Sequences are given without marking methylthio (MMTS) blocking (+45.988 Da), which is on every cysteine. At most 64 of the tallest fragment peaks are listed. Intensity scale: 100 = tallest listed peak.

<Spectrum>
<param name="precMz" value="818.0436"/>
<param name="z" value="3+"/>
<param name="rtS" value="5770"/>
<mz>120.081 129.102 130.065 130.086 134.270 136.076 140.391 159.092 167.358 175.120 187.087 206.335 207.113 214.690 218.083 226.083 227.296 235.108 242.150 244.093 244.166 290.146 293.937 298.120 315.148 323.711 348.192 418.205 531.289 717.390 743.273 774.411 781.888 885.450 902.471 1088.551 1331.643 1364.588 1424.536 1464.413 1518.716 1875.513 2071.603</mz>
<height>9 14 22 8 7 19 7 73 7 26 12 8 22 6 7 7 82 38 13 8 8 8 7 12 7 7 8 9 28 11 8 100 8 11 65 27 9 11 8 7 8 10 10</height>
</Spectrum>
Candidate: AYLQENSEWNEWQGSVLQDR
Estimated confidence: 99%
Modifications: none | Chemical formula: C107H154N30O37 | Calculated mass: 2451.1091 Da | Cleavages seen: 11 of 19 | Precursor neutral mass: 2451.109 Da | Order taken from the database: A1-Y2, Q4-W9, N10-E11, S15-V16
Annotated peaks:
ion	m/z
y1	175.120
y2	290.146
y3	418.205
y4	531.289
y6	717.390
y7	774.411
y8	902.471
y9	1088.551
y11	1331.643
b2	235.108
b3	348.192
b11	1364.588
y8-NH3	885.450
a2	207.113
EN-H2O internal	226.083
LQ internal	242.150
EN internal	244.093
WQ internal	315.148
Imm-Y	136.076
Imm-W	159.092

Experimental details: Sampled organism(s): Arabidopsis thaliana. Sample details: strain: Col-0; material: seedlings, 7-day-old; extract: streptavidin pull-down of biotinylated proteins, on-bead trypsin digest. The digest was prepared with trypsin. The instrument in this experiment was Orbitrap Exploris 480; ions were fragmented by HCD.